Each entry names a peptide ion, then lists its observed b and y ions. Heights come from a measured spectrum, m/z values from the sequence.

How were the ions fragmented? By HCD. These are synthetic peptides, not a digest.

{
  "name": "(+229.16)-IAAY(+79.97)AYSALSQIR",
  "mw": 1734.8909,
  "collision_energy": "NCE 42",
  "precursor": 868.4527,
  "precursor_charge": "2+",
  "peaks": [[175.1190,81,"y1"],[288.2030,20,"y2"],[343.2543,100,"b1"],[414.2914,65,"b2"],[416.2616,11,"y3"],[485.3285,50,"b3"],[503.2936,22,"y4"],[616.3777,10,"y5"],[687.4148,16,"y6"],[728.3582,28,"b4"],[774.4468,14,"y7"],[799.3953,39,"b5"],[937.5101,11,"y8"],[962.4586,14,"b6"],[1008.5472,11,"y9"],[1049.4906,5,"b7"],[1120.5277,6,"b8"],[1322.6140,9,"y11"]]
}

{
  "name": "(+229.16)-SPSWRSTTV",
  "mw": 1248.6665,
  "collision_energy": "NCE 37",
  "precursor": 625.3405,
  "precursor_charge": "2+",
  "peaks": [[118.0863,5,"y1"],[219.1339,30,"y2"],[317.2022,100,"b1"],[422.2374,39,"b5^2"],[465.7534,11,"b6^2"],[467.2431,4,"y8^2"],[501.2870,46,"b3"],[516.2772,7,"b7^2"],[563.3148,5,"y5"],[566.8011,23,"b8^2"],[687.3663,21,"b4"],[749.3940,4,"y6"],[836.4261,5,"y7"],[933.4789,56,"y8"]]
}

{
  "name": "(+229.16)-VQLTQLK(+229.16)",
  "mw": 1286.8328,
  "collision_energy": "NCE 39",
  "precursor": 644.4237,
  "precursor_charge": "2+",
  "peaks": [[329.2386,100,"b1"],[376.2757,82,"y1"],[457.2972,100,"b2"],[480.3080,1,"y6^2"],[489.3598,44,"y2"],[570.3813,43,"b3"],[617.4184,32,"y3"],[671.4290,32,"b4"],[718.4661,56,"y4"],[799.4875,39,"b5"],[831.5501,33,"y5"],[912.5716,20,"b6"],[959.6087,40,"y6"]]
}